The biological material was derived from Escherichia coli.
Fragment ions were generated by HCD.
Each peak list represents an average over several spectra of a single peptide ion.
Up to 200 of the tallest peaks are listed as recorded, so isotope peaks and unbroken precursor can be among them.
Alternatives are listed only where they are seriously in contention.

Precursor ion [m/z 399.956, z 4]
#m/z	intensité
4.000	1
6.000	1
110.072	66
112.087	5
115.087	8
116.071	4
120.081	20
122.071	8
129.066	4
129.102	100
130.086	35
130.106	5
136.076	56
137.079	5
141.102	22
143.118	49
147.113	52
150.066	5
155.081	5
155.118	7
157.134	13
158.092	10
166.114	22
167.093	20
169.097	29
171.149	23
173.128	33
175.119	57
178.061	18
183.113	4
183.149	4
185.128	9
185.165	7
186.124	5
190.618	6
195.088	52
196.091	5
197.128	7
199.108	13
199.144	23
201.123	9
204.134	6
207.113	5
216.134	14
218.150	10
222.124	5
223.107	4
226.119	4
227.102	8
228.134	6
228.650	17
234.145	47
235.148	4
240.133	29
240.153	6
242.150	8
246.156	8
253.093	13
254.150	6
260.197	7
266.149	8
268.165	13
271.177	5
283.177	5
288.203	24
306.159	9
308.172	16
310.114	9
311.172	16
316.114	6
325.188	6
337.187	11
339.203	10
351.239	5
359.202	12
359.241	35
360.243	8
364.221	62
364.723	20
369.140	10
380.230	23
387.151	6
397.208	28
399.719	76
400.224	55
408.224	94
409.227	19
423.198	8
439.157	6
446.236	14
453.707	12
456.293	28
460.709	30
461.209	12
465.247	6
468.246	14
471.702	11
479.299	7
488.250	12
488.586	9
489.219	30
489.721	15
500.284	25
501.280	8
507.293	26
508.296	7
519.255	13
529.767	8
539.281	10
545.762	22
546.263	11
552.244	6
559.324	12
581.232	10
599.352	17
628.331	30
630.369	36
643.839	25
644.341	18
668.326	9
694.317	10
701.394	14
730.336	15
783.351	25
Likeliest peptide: E[Glu->pyro-Glu]KPAVLGHDEAAYSK
Conf.: secure
PTMs: cyclisation to pyroglutamate on E1 | Chemical formula: C71H109N19O23 | Calculated monoisotopic mass: 1595.7944 Da | Residues the ladder does not order: E1-K2
Annotated peaks:
147.113: y1
234.145: y2
397.208: y3
199.108: y3^2+
468.246: y4
539.281: y5
668.326: y6
783.351: y7
460.709: y8^2+
489.219: y9^2+
545.762: y10^2+
240.133: b2
337.187: b3
169.097: b3^2+
408.224: b4
507.293: b5
254.150: b5^2+
339.203: b7^2+
465.247: b9^2+
529.767: b10^2+
129.102: y1-18
130.086: y1-17
216.134: y2-18
222.124: b2-18
223.107: b2-17
380.230: a4
479.299: a5
268.165: internal-PAV
308.172: internal-LGH
310.114: internal-GHD
316.114: internal-DEA
387.151: internal-DEAA
423.198: internal-LGHD
439.157: internal-GHDE
110.072: imm H
136.076: imm Y
130.106: y1-18 13C
137.079: imm Y 13C
235.148: y2 13C
409.227: b4 13C
461.209: y8^2+ 13C
489.721: y9^2+ 13C
508.296: b5 13C
546.263: y10^2+ 13C